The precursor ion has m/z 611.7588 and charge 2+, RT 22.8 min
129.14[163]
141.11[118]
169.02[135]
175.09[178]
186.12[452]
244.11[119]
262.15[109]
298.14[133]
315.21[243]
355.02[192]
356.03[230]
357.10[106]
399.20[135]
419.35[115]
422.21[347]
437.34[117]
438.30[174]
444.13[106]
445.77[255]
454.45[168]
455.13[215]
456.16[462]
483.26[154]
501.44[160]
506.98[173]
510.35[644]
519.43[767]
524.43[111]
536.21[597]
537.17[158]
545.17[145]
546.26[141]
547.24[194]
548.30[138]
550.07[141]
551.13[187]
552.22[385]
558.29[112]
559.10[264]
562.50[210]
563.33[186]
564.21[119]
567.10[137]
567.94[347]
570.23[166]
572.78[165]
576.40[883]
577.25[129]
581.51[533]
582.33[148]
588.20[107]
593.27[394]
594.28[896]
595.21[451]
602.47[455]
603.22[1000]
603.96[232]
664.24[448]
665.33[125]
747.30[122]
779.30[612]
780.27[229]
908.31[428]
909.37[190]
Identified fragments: 175.09 -> y(1)+ +R, 262.15 -> y(2)+ +S, 422.21 -> y(3)+ +C(cam), 536.21 -> y(4)+ +N, 664.24 -> y(5)+ +K, 779.30 -> y(6)+ +D, 908.31 -> y(7)+ +E, 519.43 -> y(8)++ +E, 576.40 -> y(9)++ +N, 186.12 -> b(2)+ +AN, 315.21 -> b(3)+ +E, 444.13 -> b(4)+ +E, 559.10 -> b(5)+ +D, 244.11 -> y(2)-H2O+, 169.02 -> b(2)-NH3+, 298.14 -> b(3)-NH3+, 602.47 -> parent-H2O++, 537.17 -> y(4)+ M+1, 665.33 -> y(5)+ M+1, 780.27 -> y(6)+ M+1, 909.37 -> y(7)+ M+1
Plausible peptides:
1. ANEEDKNC(cam)SR: almost certain
Theoretical neutral mass: 1221.5044 Da; Precursor error: -1.1 ppm; Cleavages seen: 9 of 9; Protein match: E3 ubiquitin-protein ligase MYCBP2 (Mycbp2, Q7TPH6)

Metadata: Sample source (organism): Mus musculus. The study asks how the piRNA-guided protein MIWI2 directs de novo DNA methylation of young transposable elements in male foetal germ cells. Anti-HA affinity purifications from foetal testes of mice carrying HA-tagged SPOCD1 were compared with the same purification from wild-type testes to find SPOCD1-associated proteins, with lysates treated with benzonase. Sample details: material: foetal testis; time: embryonic day 16.5; genotype: Spocd1 HA-tagged (Spocd1HA/+); treatment: benzonase; extract: anti-HA immunoprecipitation. The proteins underwent trypsin digestion. Which instrument and fragmentation? Orbitrap Fusion Lumos and HCD. Expect fragment mass errors of up to 0.5 m/z.